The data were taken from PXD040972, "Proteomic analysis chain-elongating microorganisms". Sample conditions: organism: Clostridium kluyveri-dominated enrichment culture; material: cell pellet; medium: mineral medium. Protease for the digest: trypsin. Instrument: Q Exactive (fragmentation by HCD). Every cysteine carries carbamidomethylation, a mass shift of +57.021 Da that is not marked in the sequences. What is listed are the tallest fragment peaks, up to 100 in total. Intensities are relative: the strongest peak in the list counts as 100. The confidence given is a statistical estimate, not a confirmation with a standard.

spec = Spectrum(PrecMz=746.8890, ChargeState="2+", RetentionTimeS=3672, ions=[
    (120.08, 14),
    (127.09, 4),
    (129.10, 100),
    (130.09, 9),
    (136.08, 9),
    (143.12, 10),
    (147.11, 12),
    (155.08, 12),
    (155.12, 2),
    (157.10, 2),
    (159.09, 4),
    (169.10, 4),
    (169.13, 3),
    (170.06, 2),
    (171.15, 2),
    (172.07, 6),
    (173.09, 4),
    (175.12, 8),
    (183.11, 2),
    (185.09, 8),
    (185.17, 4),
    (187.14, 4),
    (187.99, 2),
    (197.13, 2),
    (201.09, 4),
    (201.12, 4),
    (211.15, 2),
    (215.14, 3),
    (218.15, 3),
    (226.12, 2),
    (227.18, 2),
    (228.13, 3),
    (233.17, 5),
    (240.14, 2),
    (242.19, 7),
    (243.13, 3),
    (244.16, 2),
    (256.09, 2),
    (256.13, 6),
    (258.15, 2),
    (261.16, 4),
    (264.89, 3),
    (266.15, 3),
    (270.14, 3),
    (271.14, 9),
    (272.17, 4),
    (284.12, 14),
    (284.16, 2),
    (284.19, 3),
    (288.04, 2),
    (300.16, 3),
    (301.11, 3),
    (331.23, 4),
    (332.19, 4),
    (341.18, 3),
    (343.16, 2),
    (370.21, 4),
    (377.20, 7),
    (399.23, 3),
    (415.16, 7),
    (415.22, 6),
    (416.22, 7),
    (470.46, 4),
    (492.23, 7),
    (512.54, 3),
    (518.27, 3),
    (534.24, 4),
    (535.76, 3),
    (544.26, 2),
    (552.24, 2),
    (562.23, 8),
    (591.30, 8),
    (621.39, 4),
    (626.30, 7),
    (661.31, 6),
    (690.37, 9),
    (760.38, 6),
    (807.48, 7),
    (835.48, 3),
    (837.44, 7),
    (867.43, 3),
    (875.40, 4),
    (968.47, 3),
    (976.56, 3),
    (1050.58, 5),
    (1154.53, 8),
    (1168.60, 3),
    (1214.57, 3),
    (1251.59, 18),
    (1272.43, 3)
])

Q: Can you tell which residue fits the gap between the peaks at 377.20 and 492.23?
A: The two peaks differ by 115.03; this matches aspartate (D), residue mass 115.03.

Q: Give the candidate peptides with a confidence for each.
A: LKPGEMFVVDTEK, 0.99

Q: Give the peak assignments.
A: 129.10 [y1-H2O]; 1251.59 [y11]; 120.08 [imm F]; 284.12 [int PGE]; 147.11 [y1]; 130.09 [y1-NH3]; 690.37 [y6]; 562.23 [int PGEMF]; 591.30 [y5]; 1154.53 [y10]; 377.20 [y3]; 626.30 [y11²⁺]; 837.44 [y7]; 492.23 [y4]; 242.19 [b2]; 415.16 [int PGEM]; 661.31 [int PGEMFV]; 415.22 [int VVDT]; 968.47 [y8]; 258.15 [y2-H2O]

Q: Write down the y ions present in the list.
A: y1, y3, y4, y5, y6, y7, y8, y10 and y11.

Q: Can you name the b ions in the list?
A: b2.